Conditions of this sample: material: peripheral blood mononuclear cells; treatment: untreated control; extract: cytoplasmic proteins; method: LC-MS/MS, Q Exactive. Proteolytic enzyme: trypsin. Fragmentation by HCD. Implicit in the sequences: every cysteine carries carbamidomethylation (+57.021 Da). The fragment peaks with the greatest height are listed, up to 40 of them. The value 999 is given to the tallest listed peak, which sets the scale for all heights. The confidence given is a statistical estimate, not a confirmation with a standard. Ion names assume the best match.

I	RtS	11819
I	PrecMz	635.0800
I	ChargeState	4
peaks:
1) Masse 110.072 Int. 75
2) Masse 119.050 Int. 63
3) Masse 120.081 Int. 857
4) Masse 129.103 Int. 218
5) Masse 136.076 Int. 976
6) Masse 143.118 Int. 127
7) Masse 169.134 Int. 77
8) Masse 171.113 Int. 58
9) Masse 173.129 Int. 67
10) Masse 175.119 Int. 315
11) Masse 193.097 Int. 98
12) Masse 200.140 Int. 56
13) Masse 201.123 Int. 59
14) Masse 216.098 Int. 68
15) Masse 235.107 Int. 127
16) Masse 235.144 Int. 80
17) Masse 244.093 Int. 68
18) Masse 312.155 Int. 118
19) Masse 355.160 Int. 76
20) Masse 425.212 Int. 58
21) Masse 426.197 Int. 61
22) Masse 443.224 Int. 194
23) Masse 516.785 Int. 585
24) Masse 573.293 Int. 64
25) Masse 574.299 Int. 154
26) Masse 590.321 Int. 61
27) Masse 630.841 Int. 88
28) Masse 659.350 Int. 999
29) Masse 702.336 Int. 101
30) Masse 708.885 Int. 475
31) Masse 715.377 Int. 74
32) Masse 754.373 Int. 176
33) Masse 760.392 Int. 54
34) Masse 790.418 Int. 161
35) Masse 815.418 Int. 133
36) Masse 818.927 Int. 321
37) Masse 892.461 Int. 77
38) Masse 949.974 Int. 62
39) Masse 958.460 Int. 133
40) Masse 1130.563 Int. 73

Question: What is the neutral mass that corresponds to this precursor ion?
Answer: With 1.00728 as the proton mass, (m/z − 1.00728) × 4 = 2536.291 Da.

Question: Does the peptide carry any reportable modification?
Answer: No.

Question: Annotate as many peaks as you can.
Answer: {"y1": 175.119, "y4": 590.321, "y8²⁺": 516.785, "y9²⁺": 574.299, "y10²⁺": 630.841, "y11²⁺": 659.350, "y12²⁺": 708.885, "y13²⁺": 790.418, "y14²⁺": 818.927, "y15²⁺": 892.461, "y16²⁺": 949.974, "b2": 244.093, "b4": 443.224, "b7": 754.373, "b9": 958.460, "y4-NH3": 573.293, "y5-NH3": 702.336, "y6-NH3": 815.418, "y9-NH3": 1130.563, "b3-NH3": 355.160, "b4-H2O": 425.212, "b4-NH3": 426.197, "a2": 216.098, "int GI-CO": 143.118, "int GI": 171.113, "int SI-CO": 173.129, "int KA": 200.140, "int SI": 201.123, "int PVD": 312.155, "immonium F": 120.081, "immonium Y": 136.076}

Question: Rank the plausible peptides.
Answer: NEKAPVDFGYVGIDSILEQMRR
Reliability: 90%

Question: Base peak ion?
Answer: At m/z 659.350 the ion is y11²⁺, which denotes the last 11 residues (GIDSILEQMRR), charge 2+.